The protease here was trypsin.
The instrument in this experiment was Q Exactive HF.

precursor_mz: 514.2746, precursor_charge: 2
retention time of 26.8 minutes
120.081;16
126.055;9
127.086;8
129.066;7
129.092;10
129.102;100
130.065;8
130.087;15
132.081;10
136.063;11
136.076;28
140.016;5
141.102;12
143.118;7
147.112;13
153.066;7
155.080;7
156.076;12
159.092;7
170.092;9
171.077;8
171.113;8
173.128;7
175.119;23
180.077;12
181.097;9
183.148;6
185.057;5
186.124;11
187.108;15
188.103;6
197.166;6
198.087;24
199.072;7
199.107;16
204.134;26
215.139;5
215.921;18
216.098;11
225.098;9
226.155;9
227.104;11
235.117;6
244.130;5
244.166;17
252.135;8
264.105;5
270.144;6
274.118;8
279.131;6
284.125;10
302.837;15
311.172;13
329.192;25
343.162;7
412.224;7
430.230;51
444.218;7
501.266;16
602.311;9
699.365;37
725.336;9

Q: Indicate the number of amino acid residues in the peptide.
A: 10 amino acid residues.

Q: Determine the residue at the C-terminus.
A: K, lysine.

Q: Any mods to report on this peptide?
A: No.

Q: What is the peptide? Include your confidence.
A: QSIPTAPEGK
How sure: secure

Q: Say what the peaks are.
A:
- 129.102: y1-H2O
- 130.087: y1-NH3
- 147.112: y1
- 186.124: y2-H2O
- 187.108: y2-NH3
- 188.103: a2
- 198.087: b2-H2O
- 199.072: b2-NH3
- 204.134: y2
- 216.098: b2
- 252.135: int(PTA-H2O)
- 270.144: int(PTA)
- 284.125: int(PEG)
- 311.172: b3-H2O
- 412.224: y4-H2O
- 430.230: y4
- 501.266: y5
- 602.311: y6
- 699.365: y7